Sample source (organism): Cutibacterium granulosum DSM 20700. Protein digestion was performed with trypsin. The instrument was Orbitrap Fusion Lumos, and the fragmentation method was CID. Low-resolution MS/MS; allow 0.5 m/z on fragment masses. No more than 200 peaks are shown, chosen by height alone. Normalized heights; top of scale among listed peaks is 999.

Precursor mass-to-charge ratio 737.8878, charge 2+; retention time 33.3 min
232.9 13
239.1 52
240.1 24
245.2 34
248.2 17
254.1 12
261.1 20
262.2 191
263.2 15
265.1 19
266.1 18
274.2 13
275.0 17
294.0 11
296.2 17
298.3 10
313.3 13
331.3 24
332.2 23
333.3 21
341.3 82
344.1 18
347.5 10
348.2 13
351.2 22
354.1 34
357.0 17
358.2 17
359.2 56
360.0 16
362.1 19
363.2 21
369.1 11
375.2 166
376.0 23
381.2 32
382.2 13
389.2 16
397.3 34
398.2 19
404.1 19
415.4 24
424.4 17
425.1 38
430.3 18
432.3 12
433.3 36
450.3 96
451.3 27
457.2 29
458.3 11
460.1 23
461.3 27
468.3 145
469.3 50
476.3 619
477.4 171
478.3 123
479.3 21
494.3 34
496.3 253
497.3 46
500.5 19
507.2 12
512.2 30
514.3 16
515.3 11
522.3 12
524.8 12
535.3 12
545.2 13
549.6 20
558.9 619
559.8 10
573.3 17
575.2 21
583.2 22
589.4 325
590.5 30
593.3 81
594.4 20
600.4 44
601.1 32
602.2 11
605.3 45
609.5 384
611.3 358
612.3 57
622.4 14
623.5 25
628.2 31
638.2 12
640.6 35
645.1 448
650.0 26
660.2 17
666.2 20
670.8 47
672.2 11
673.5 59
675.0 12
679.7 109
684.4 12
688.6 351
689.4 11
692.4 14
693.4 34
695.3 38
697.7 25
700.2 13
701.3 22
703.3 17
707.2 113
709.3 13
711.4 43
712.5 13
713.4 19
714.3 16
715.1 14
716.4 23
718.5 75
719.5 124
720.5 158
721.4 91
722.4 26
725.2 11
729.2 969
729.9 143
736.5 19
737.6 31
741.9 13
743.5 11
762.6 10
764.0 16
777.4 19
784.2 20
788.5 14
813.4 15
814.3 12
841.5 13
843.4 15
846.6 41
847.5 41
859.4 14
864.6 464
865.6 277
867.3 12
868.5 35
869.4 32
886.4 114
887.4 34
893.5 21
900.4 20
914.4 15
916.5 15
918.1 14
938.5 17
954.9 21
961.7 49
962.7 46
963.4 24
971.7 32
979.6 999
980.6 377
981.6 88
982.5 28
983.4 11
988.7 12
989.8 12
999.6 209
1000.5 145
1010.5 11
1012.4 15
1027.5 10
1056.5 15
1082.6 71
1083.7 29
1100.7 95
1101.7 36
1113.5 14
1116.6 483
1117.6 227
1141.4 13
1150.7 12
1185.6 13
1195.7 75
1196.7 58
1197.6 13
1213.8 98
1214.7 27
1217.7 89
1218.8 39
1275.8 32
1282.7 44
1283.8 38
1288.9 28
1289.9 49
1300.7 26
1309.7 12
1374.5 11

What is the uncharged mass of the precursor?
By the relation M = (m/z − 1.00728) × 2, M is 1473.761 Da.

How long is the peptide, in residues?
Residue count: 13.

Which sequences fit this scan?
VSATHDQFLTISR - high, 99%

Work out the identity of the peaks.
245.2 = y2-NH3 | 262.2 = y2 | 331.3 = a4 | 341.3 = b4-H2O | 359.2 = b4 | 375.2 = y3 | 468.3 = a5 | 476.3 = y4 | 477.4 = y4 isotope | 496.3 = b5 | 497.3 = b5 isotope | 558.9 = y9++ | 589.4 = y5 | 590.5 = y5 isotope | 593.3 = b6-H2O | 594.4 = b6-H2O isotope | 609.5 = y10++ | 611.3 = b6 | 612.3 = b6 isotope | 645.1 = y11++ | 688.6 = y12++ | 711.4 = a7 | 718.5 = y6-H2O | 719.5 = y6-NH3 | 729.2 = prec-H2O++ | 846.6 = y7-H2O | 864.6 = y7 | 865.6 = y7 isotope | 868.5 = b8-H2O | 886.4 = b8 | 887.4 = b8 isotope | 979.6 = y8 | 980.6 = y8 isotope | 999.6 = b9 | 1000.5 = b9 isotope | 1082.6 = b10-H2O | 1083.7 = b10-H2O isotope | 1100.7 = b10 | 1101.7 = b10 isotope | 1116.6 = y9 | 1117.6 = y9 isotope | 1195.7 = b11-H2O | 1213.8 = b11 | 1214.7 = b11 isotope | 1217.7 = y10 | 1218.8 = y10 isotope | 1282.7 = b12-H2O | 1300.7 = b12

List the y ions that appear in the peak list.
y2, y3, y4, y5, y7, y8, y9, y10, y11 and y12.

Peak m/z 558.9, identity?
What appears at m/z 558.9 is y9++, namely the last 9 residues (HDQFLTISR), charge 2+.